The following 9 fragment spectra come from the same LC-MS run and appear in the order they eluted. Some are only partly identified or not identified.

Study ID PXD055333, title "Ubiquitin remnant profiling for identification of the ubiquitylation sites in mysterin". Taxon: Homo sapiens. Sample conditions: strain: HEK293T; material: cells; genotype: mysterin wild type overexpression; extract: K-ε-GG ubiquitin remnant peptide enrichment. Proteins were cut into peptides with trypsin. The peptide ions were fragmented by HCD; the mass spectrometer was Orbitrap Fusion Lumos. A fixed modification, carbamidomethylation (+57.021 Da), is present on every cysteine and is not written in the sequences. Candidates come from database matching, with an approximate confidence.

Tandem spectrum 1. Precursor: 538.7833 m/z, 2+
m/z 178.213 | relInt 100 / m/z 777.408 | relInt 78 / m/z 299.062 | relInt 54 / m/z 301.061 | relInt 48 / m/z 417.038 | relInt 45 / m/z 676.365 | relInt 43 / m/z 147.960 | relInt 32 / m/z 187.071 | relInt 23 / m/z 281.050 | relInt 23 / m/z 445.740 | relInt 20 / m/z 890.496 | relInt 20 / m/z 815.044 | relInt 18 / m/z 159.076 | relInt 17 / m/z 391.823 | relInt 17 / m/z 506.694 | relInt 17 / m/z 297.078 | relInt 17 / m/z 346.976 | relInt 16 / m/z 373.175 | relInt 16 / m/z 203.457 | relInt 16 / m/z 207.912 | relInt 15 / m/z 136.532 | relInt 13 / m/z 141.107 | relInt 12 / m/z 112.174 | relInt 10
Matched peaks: y6+ = 777.408, y5+ = 676.365, b2+ = 187.071, y7+ = 890.496, a2+ = 159.076
Call: DALTAEK[GG]SK
Certainty: 70%
Close rivals: DALTAEKSK[GG] (20%)
The doubt is over which residue is modified.

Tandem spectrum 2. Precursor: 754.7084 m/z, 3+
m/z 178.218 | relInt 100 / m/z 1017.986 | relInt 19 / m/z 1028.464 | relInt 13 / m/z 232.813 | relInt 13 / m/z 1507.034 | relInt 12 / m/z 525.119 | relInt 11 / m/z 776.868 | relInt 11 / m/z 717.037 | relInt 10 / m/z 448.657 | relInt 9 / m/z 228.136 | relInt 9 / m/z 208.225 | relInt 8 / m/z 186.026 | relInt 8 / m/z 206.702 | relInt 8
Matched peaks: y18++ = 1017.986, y10+ = 1028.464, b2+ = 228.136
Call: VQQLK[GG]ETGHVSGPDGQNPEK
Certainty: 60%
Close rivals: none

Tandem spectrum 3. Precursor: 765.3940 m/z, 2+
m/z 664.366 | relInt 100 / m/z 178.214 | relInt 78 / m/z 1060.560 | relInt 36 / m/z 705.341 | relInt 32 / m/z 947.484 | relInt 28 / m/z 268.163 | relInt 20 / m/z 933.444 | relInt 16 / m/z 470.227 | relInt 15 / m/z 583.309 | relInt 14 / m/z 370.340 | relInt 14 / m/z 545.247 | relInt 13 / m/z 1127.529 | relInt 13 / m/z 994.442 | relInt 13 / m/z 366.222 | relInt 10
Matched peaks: y11++ = 664.366, y8+ = 1060.560, y6+ = 705.341, y7+ = 947.484, b5+ = 470.227, b6+ = 583.309
Call: SDPGIIK[GG]ATEEQK
Certainty: 90%
Close rivals: none

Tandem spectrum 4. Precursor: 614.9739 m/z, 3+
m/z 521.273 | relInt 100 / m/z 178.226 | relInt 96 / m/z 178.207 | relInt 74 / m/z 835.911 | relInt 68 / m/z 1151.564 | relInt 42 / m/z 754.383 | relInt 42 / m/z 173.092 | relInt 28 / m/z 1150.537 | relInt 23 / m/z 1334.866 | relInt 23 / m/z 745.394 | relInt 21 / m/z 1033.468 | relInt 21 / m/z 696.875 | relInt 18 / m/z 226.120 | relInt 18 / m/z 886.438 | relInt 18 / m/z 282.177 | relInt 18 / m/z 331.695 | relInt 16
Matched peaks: y4+ = 521.273, y12++ = 835.911, y8+ = 1151.564, y11++ = 754.383, b2+ = 173.092, y10++ = 696.875, y13++ = 886.438
Call: ATYDKLCK[GG]EVPNYK
Certainty: 55%
Close rivals: ATYDK[GG]LCKEVPNYK (35%)
The doubt is over which residue is modified.

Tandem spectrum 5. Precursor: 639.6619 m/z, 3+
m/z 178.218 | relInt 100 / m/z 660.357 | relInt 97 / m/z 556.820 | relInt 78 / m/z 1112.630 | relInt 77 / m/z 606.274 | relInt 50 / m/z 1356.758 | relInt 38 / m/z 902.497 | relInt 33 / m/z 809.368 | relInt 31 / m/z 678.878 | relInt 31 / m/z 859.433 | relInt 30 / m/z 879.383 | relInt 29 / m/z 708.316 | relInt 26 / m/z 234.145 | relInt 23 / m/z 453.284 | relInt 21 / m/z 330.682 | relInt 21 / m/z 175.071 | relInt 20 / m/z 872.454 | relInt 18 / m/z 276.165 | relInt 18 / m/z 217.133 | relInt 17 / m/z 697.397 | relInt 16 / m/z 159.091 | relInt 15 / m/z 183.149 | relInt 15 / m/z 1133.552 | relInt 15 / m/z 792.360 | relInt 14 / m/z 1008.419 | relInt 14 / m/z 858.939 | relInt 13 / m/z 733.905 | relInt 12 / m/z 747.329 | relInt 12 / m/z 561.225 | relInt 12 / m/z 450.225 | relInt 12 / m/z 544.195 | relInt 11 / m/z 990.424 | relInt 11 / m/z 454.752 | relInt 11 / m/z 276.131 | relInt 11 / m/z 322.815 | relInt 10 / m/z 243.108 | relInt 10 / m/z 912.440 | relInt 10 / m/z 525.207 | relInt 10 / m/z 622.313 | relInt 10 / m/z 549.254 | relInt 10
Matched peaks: y6+ = 660.357, y9++ = 556.820, y9+ = 1112.630, y11+ = 1356.758, y7+ = 902.497, y11++ = 678.878, y2+ = 234.145, internal PIK[GG] = 453.284, y6++ = 330.682, b2+ = 175.071, y12-H2O++ = 733.905, b6+ = 561.225, y4+ = 450.225, b6-NH3+ = 544.195, internal NQ = 243.108
Call: SSGSNQPFPIK[GG]PLSESK
Certainty: 90%
Close rivals: none

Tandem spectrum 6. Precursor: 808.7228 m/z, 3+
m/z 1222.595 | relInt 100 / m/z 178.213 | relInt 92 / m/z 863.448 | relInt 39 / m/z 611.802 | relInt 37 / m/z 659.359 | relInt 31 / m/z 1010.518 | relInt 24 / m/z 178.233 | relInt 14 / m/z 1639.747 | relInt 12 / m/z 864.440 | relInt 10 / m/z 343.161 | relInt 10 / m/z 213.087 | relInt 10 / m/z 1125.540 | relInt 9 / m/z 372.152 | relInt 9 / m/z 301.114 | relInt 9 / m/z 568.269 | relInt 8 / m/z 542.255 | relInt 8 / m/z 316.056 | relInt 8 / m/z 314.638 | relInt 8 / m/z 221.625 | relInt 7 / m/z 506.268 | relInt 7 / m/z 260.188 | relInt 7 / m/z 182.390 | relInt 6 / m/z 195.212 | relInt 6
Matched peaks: y10+ = 1222.595, y7+ = 863.448, y10++ = 611.802, y5+ = 659.359, y8+ = 1010.518, b4+ = 343.161, internal PD = 213.087, y9+ = 1125.540, internal GGDA = 301.114, b7-H2O+ = 568.269
Call: IGGDAATTVNNSTPDFGFGGQK[GG]R
Certainty: 90%
Close rivals: none

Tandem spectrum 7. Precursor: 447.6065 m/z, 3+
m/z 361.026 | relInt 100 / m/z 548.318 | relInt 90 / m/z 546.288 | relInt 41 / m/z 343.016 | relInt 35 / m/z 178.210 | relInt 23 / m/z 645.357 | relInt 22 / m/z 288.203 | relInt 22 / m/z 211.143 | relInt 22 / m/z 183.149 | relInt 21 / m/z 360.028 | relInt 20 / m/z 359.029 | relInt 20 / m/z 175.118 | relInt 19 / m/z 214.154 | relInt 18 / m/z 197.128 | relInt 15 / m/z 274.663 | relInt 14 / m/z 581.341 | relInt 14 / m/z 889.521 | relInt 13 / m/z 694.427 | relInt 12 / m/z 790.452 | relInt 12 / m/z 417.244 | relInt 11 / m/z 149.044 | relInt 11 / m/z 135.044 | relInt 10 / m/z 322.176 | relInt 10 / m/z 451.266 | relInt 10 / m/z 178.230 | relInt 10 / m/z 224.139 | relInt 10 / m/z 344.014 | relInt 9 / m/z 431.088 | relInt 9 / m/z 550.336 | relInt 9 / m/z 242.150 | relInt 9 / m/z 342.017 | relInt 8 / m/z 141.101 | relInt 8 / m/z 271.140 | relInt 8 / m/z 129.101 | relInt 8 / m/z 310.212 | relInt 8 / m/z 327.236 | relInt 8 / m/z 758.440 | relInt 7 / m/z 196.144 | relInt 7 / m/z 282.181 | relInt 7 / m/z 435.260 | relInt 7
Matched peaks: y4+ = 548.318, y2+ = 288.203, y1+ = 175.118, a2+ = 214.154, y4++ = 274.663, y6+ = 889.521, y5+ = 790.452, b3-NH3+ = 322.176, y3+ = 451.266, b2-H2O+ = 224.139, y8++ = 550.336, b2+ = 242.150, internal PLV = 310.212, b4-NH3+ = 435.260
Call: QLPLVK[GG]PYLR
Certainty: 99%
Close rivals: none

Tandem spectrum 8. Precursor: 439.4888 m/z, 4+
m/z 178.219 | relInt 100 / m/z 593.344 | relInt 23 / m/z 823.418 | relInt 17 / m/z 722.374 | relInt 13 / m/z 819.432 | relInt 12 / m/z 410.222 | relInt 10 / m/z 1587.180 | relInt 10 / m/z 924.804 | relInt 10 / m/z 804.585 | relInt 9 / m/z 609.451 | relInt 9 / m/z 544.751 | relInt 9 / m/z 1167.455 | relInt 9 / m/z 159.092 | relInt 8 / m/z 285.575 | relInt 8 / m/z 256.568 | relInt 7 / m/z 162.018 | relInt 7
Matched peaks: y5+ = 593.344, b6+ = 823.418, y6+ = 722.374, y7+ = 819.432, y7++ = 410.222, immonium W = 159.092
Call: K[GG]HGSLWLPEGFTLR
Certainty: 90%
Close rivals: none

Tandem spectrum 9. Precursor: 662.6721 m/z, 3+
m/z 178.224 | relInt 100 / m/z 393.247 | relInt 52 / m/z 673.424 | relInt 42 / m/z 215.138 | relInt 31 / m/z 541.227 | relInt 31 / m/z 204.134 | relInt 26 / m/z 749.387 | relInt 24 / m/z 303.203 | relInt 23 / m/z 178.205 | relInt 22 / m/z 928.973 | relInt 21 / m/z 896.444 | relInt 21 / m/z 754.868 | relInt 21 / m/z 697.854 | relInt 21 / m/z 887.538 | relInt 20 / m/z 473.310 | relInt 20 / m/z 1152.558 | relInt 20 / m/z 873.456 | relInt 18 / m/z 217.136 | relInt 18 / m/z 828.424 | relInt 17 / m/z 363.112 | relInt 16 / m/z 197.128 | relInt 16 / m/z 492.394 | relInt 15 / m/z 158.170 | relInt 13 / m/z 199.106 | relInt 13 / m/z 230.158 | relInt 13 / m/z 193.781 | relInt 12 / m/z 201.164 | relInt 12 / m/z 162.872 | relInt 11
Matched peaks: a2+ = 215.138, y6+ = 749.387, y14++ = 928.973, y7+ = 896.444, y10++ = 697.854, y9+ = 1152.558
Call: ELYSVK[GG]QQFCILESK
Certainty: 90%
Close rivals: none